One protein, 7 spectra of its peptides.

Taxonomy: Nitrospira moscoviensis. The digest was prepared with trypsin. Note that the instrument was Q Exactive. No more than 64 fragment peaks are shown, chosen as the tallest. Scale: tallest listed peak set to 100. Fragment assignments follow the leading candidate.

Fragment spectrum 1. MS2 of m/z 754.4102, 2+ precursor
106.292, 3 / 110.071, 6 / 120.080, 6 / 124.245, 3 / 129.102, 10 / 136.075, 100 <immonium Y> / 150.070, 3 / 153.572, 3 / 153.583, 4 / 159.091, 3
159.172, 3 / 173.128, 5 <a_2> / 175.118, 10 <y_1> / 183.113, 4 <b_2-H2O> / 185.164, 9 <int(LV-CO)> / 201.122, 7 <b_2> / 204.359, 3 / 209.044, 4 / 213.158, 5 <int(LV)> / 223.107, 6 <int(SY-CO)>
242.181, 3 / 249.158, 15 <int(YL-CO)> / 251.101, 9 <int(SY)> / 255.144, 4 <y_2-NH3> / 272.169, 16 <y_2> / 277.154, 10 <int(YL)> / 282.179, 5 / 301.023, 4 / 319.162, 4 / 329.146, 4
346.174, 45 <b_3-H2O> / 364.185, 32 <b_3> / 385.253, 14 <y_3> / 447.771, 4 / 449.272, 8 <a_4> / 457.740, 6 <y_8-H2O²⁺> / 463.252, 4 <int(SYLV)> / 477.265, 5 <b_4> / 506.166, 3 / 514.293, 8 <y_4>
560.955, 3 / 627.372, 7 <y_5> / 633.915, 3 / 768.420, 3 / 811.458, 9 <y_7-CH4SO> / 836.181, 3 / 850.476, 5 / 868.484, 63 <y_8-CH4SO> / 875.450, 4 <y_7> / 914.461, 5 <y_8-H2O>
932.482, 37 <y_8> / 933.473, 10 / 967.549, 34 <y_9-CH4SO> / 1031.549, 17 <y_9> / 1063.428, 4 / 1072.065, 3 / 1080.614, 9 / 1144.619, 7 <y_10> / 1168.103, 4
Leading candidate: LSYLVGTM(ox)IELPR [0.99]

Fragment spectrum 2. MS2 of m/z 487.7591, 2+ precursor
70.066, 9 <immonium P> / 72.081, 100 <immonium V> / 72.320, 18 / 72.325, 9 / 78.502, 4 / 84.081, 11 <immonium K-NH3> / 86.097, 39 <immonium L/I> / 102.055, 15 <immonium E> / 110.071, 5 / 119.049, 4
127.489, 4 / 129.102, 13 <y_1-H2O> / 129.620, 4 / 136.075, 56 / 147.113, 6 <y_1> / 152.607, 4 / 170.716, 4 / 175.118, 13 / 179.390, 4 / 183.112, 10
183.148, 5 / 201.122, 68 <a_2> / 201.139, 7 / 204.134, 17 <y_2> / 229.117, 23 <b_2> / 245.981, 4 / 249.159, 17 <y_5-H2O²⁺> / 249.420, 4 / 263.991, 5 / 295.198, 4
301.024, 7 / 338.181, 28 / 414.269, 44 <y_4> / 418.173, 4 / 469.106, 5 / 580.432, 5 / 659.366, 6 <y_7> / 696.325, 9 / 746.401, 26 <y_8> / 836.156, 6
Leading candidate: VESGSTPLGK [0.99]

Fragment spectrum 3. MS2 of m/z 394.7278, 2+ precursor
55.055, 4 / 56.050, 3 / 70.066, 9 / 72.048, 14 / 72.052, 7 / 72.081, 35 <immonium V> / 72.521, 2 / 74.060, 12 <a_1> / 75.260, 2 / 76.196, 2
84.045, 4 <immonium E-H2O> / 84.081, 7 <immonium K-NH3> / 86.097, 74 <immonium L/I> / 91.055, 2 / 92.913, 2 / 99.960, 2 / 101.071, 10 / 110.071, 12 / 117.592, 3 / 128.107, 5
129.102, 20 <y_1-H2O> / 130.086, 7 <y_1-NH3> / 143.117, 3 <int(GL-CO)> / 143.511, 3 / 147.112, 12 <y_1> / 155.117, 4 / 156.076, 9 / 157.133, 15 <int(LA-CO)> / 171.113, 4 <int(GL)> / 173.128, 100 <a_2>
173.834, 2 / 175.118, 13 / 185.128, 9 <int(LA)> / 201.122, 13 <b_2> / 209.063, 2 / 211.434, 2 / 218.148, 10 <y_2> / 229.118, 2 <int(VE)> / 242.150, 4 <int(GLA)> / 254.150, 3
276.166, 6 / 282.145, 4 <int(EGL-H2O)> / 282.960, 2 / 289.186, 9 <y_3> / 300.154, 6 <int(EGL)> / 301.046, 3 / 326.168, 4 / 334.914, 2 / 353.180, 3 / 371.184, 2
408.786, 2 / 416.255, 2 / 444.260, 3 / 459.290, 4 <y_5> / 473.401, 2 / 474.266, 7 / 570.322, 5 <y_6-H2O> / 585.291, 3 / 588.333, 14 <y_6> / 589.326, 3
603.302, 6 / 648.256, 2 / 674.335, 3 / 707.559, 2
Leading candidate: TVEGLAAK [0.99]

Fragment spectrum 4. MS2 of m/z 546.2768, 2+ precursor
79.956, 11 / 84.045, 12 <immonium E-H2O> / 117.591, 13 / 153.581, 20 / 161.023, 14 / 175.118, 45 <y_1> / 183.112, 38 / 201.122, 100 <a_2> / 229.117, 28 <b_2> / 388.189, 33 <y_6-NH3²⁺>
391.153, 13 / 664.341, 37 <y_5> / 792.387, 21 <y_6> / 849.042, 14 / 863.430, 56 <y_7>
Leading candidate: EVAQETMKR [0.99]

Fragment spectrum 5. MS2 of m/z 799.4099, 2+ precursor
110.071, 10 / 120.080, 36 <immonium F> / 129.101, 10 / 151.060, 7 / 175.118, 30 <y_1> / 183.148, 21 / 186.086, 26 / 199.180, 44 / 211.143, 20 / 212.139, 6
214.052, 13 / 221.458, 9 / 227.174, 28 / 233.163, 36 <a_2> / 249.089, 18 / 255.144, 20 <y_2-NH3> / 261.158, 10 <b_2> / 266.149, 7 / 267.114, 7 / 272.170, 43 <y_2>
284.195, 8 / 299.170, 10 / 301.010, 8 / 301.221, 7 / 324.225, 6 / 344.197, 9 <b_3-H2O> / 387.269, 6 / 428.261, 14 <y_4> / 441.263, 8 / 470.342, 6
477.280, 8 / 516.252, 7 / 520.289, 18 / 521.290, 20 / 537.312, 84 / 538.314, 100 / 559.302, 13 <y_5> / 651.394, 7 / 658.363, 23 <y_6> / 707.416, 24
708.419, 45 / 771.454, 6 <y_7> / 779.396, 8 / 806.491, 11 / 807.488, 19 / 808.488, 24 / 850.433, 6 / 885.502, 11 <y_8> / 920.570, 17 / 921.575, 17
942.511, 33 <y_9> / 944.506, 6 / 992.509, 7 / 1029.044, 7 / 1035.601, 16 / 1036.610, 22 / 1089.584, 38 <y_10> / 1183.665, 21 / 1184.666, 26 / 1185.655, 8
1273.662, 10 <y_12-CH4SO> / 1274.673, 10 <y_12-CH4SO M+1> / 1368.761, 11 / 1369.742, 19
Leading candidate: FITM(ox)FGNIVMGVPR [0.99]

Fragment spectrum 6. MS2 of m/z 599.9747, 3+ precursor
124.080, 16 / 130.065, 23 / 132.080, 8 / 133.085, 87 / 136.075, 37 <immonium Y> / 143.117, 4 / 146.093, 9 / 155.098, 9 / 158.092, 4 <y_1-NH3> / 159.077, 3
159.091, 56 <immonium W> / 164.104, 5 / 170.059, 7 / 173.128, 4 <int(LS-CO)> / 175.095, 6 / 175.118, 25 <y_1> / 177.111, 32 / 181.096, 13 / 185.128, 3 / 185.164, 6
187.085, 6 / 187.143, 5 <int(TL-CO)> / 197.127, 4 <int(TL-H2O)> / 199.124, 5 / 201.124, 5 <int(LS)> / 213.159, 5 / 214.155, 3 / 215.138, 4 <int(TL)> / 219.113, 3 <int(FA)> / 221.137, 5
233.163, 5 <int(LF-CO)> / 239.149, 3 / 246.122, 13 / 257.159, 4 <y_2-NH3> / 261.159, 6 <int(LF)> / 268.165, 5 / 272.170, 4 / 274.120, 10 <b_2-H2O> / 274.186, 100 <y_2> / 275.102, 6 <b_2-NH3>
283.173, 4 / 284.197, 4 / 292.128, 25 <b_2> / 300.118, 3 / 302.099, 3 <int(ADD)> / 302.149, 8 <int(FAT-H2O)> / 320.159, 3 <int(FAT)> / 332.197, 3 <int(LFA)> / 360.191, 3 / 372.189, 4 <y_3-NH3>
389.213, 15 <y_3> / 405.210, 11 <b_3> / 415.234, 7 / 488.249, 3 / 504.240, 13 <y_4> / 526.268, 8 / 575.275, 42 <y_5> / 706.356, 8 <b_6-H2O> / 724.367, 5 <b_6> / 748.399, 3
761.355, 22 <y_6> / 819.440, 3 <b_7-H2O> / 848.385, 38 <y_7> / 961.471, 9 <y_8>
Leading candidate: YQLFATLLSWADDVR [0.99]

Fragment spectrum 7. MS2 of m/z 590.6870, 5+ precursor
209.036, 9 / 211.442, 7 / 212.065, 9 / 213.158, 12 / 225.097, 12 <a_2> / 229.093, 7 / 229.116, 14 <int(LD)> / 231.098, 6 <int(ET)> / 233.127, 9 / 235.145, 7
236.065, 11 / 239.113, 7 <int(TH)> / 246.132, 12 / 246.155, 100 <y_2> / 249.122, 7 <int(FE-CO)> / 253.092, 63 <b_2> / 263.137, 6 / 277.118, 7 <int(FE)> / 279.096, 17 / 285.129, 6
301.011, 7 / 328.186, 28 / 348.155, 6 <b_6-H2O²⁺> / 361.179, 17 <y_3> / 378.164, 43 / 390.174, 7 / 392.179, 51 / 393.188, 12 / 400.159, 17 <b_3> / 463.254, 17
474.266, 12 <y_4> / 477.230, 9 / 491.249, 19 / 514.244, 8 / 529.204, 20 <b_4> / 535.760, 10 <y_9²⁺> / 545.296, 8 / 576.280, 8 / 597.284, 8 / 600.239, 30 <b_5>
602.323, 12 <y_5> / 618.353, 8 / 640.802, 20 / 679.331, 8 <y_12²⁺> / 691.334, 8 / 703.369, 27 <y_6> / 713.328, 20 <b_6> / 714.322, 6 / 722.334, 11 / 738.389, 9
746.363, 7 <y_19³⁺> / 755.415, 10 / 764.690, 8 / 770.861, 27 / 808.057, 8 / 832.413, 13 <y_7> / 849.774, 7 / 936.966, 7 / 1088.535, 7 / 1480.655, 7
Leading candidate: DHFEAILDHKKEEMGVTHETQLDAR [0.99]

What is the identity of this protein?
Pyruvate, phosphate dikinase (ppdK, A0A0K2GF53).

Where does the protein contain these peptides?
TVEGLAAK (120-127), FITMFGNIVMGVPR (141-154), DHFEAILDHKKEEMGVTHETQLDAR (155-179), VESGSTPLGK (389-398), YQLFATLLSWADDVR (536-550), EVAQETMKR (748-756), LSYLVGTMIELPR (761-773).

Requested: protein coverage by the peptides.
Residue count: 94 covered of 935 total (10%).